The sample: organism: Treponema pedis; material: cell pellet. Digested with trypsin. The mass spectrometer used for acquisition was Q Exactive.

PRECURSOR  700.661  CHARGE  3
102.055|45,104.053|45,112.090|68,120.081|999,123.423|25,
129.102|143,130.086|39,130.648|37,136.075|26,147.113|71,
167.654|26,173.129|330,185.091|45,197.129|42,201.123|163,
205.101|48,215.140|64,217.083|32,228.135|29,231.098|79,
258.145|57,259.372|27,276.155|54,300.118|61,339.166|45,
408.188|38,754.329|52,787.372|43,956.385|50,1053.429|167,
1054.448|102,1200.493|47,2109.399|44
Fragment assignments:
102.055 → a1
120.081 → F immonium
129.102 → y1-H2O
130.086 → y1-NH3
147.113 → y1
173.129 → internal SI-CO
185.091 → internal PS
201.123 → internal SI
215.140 → a2
217.083 → internal TD
228.135 → internal LN
231.098 → internal TE
258.145 → y2-H2O
276.155 → y2
300.118 → internal PSD
339.166 → b3-H2O
754.329 → y6
787.372 → b7
956.385 → y8
1053.429 → y9
1200.493 → y10
Peptide: ELNSITELFPSDFTDDEK (90%)
Molecular formula: C92H138N20O36
Calculated mass: 2098.9583 Da
Explained intensity: 83%
Bonds covered: 7 of 17
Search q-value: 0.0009
Precursor neutral mass: 2098.961 Da
Residues whose order the peaks leave open: E1-E7, S11-D12, F13-D16